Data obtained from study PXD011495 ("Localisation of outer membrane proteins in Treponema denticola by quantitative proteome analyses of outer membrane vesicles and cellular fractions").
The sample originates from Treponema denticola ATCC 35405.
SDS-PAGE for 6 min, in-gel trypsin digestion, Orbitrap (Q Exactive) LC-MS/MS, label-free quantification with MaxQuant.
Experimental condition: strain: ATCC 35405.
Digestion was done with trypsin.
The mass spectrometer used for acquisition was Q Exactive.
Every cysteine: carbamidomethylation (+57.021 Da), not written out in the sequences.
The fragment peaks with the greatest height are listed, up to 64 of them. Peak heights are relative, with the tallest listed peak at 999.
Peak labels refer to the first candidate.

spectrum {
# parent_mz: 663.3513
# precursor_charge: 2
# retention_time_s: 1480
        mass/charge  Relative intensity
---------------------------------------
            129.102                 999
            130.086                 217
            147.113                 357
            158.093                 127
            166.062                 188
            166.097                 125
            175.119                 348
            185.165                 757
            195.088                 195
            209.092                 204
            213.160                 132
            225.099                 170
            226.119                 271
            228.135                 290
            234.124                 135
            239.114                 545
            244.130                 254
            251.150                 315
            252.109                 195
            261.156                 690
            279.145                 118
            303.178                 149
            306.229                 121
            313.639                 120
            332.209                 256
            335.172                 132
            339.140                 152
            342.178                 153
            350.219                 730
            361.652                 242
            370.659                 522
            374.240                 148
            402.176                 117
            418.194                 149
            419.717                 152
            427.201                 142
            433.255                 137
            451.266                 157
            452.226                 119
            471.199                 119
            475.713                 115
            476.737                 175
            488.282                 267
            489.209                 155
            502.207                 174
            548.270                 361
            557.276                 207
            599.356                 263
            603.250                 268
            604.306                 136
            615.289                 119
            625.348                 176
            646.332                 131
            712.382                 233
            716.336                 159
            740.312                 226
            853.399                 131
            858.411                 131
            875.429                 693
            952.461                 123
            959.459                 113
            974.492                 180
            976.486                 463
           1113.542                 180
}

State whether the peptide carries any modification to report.
No reportable modification.

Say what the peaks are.
147.113 y1+ +K
261.156 y2+ +N
374.240 y3+ +L
488.282 y4+ +N
625.348 y5+ +H
712.382 y6+ +S
875.429 y7+ +Y
976.486 y8+ +T
1113.542 y9+ +H
557.276 y9++
213.160 b2+ +VI
350.219 b3+ +H
451.266 b4+ +T
419.717 b7++ +YSH
952.461 b8+ +N
476.737 b8++
129.102 y1-H2O+
130.086 y1-NH3+
244.130 y2-NH3+
858.411 y7-NH3+
959.459 y8-NH3+
548.270 y9-H2O++
332.209 b3-H2O+
433.255 b4-H2O+
342.178 b6-H2O++
185.165 a2+
225.099 internal SH
228.135 internal NL
239.114 internal HT
251.150 internal IH
252.109 internal HN
339.140 internal SHN
402.176 internal HTY
452.226 internal SHNL
489.209 internal HTYS
502.207 internal YSHN

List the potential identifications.
VIHTYSHNLNK (prob. 0.99)

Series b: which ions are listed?
b2, b3, b4, b7 and b8.

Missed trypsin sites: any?
There are none.

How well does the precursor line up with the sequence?
Calculated m/z: 663.3517; error: -0.6 ppm.